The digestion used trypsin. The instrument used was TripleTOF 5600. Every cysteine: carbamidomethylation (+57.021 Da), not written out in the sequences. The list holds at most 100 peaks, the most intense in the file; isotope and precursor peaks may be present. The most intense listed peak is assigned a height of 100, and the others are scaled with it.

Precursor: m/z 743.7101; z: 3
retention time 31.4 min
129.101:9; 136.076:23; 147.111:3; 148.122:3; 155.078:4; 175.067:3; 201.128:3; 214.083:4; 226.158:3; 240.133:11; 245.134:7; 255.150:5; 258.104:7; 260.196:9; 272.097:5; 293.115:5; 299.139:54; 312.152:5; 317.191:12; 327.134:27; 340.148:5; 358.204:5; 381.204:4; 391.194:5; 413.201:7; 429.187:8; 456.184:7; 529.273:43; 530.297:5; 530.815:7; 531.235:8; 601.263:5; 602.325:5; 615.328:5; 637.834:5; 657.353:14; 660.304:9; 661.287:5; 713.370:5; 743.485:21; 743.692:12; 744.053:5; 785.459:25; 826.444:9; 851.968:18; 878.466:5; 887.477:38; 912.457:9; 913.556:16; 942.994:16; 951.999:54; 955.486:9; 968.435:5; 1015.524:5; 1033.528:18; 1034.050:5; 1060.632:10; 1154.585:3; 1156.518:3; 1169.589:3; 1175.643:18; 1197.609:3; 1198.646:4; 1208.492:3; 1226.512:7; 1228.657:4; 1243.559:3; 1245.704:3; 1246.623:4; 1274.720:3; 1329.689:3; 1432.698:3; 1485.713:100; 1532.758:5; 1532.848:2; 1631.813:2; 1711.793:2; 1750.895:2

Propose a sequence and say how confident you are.
YYEAGLEEVDFKKKPDAAR (0.99)

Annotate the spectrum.
mz,ion
136.076,immonium Y
293.115,YE internal
299.139,a2
317.191,y3
327.134,b2
456.184,b3
529.273,y5
530.815,y9++
785.459,y7
851.968,y15++
878.466,y16-H2O++
887.477,y16++
913.556,y8
942.994,y17-H2O++
951.999,y17++
1033.528,y18++
1060.632,y9
1175.643,y10
1274.720,y11

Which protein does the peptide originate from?
Serpin B6 (A0A8C1Q350), residues 232 to 250; number of other genes with the same peptide: 9.

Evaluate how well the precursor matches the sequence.
theoretical_mz=743.7111; error=-1.3 ppm.

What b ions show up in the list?
b2 and b3.